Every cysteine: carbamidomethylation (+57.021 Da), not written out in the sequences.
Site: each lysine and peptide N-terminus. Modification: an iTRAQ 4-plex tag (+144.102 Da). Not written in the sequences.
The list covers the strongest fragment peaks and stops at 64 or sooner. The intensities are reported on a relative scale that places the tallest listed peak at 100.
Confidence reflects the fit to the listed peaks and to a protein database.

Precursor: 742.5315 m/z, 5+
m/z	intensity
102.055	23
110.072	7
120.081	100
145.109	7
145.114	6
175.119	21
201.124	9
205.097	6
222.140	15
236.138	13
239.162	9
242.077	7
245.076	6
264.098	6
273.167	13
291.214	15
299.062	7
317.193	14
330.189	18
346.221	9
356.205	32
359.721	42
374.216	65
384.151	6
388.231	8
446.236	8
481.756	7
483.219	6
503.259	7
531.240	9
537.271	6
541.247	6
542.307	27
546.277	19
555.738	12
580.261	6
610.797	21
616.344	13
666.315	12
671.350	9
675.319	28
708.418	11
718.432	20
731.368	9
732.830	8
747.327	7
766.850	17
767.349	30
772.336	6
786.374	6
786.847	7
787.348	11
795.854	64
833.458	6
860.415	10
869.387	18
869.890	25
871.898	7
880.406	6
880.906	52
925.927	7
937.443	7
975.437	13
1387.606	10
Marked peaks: immonium E 102.06; immonium F 120.08; tag ion 145.11; y1 175.12; int(FG) 205.10; int(ED) 245.08; b2 273.17; y3 317.19; a3 346.22; b3-H2O 356.21; y5 2+ 359.72; b3 374.22; int(DK) 388.23; y4 446.24; y7 2+ 481.76; int(DKD) 503.26; y8-H2O 2+ 537.27; b5 542.31; y8 2+ 546.28; y9 2+ 610.80; int(DKDI) 616.34; y10-H2O 2+ 666.32; b6 671.35; y10 2+ 675.32; y5 718.43; y11 2+ 732.83; b12 2+ 766.85; y12-H3PO4 2+ 767.35; b7 786.37; y13-H3PO4 2+ 795.85; y6 833.46; y14-H3PO4 2+ 869.39; y14-H3PO4 2+ iso1 869.89; b14-H2O 2+ 871.90; b14 2+ 880.91; y15-H3PO4 2+ 925.93; b15 2+ 937.44
Best hit: GATPAEDDEDKDIDLFGS(ph)DEEEEDKEAAR (0.99)
Modifications: phosphorylation on S18; Elemental formula: C142[13C]9H235N37[15N]3O66P; Calculated mass: 3707.6213 Da; Mass error: -0.0 ppm; Matched intensity: 76%; Backbone bonds with an ion: 18 of 28; Source protein: Elongation factor 1-delta (Eef1d, P57776); Location: 145-173; Species: Mus musculus; Precursor neutral mass: 3707.621 Da; Residues the ladder does not order: G1-A2, P4-A5, D8-D12, I13-D14, F16-S18

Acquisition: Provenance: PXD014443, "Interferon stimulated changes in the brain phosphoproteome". The sample was sourced from Mus musculus. Experimental condition: material: primary astrocytes; extract: singly phosphorylated peptides; fraction: 2. Digestion enzyme: trypsin. MS instrument: Q Exactive.